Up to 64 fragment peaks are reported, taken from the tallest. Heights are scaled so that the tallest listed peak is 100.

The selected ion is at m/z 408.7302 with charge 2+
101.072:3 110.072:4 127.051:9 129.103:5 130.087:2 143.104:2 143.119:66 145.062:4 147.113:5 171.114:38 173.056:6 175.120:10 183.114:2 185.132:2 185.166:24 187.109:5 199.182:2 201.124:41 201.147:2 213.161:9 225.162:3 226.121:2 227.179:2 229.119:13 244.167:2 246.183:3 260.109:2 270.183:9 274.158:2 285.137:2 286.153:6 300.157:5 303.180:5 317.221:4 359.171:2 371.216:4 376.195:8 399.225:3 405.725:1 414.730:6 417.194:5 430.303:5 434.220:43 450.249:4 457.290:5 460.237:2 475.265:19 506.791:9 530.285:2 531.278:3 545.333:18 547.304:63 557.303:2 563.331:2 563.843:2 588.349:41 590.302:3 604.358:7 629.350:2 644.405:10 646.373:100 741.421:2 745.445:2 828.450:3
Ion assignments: 147.113 is y1 | 246.183 is y2 | 317.221 is y3 | 430.303 is y4 | 545.333 is y5 | 644.405 is y6 | 173.056 is b2 | 129.103 is y1-18 | 130.087 is y1-17 | 741.421 is y7-18 | 371.216 is y7-18^2 | 145.062 is a2
Assignment: GDVDLAVK
Conf.: 0.90
Chemical formula: C35H61N9O13; Monoisotopic mass: 815.4389 Da; Backbone bonds with an ion: 6 of 7; Protein's organism: Acididesulfobacillus acetoxydans; Order not shown by the fragments: G1-D2
Further peaks fit a co-eluting peptide: AVVIMQR/2 at m/z 408.74, with 171.114 is b2 | 175.120 is y1 | 270.183 is b3 | 303.180 is y2 | 434.220 is y3 | 547.304 is y4 | 646.373 is y5 | 745.445 is y6

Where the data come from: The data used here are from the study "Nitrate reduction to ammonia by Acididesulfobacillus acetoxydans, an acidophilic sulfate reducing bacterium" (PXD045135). Sample source (organism): Acididesulfobacillus acetoxydans. Experimental condition: strain: DSM 29876; material: cells; medium: anoxic basal medium with glycerol and yeast extract; time: mid-exponential phase; treatment: nitrate as electron acceptor (20 mM nitrate). Cleaved with trypsin. The spectra come from Orbitrap Exploris 480, and fragmentation was by HCD.